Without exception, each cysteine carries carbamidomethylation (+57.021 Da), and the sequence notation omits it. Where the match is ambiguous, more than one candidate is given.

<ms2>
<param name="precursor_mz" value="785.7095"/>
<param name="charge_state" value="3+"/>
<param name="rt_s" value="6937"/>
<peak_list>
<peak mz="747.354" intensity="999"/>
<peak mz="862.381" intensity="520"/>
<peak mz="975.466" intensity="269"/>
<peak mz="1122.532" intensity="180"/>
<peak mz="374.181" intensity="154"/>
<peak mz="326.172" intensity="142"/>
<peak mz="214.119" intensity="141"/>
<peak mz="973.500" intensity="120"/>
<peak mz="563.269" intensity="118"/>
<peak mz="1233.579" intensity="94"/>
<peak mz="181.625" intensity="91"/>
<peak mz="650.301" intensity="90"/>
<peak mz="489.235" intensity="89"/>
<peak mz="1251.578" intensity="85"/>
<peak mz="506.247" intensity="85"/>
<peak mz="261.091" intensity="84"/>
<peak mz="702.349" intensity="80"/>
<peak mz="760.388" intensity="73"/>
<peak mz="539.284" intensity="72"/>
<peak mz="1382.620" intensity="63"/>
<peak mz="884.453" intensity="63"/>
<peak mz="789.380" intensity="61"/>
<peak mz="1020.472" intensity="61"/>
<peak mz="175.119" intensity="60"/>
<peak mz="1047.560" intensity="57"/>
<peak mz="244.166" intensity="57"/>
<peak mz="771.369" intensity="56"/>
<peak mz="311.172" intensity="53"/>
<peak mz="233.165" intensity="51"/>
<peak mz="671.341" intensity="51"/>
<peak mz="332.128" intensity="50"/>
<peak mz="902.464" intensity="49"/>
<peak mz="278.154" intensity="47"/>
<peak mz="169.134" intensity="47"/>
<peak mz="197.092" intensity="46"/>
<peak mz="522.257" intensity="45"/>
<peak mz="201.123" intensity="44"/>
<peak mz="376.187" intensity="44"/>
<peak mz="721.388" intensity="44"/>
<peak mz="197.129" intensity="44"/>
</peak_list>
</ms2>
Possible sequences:
1. VNPVEYSIAMEFLDPSGPMMK | 99%
Modifications: none
Elemental formula: C105H163N23O32S3
Matched intensity: 88%
Precursor neutral mass: 2354.107 Da
Order taken from the database: V1-N2, V4-E5, P18-M19, M20-K21
Annotated peaks: 169.134 = internal PV-CO, 197.092 = b2-NH3, 197.129 = internal PV, 201.123 = internal SI, 214.119 = b2, 261.091 = internal ME, 278.154 = y2, 311.172 = b3, 326.172 = internal PVE, 332.128 = internal AME, 374.181 = y7++, 376.187 = internal FLD, 489.235 = internal PVEY, 506.247 = y4, 522.257 = b5-NH3, 539.284 = b5, 563.269 = y5, 650.301 = y6, 702.349 = b6, 747.354 = y7, 771.369 = b7-H2O, 789.380 = b7, 862.381 = y8, 884.453 = b8-H2O, 902.464 = b8, 973.500 = b9, 975.466 = y9, 1122.532 = y10, 1233.579 = b11, 1251.578 = y11, 1382.620 = y12

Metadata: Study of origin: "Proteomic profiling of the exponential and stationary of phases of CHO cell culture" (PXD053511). Species: Cricetulus griseus. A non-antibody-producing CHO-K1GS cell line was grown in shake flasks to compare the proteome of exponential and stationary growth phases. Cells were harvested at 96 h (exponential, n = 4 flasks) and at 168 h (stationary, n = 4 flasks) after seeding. Recorded for this sample: strain: CHO-K1GS (non-antibody producing); material: cell pellet; medium: CD FortiCHO with 4 mM L-glutamine; treatment: cycloheximide before harvest; dose: 100 µg/ml for 5 min; time: 96 h (exponential phase). Proteolytic enzyme: trypsin. Acquisition: HCD on Orbitrap Eclipse.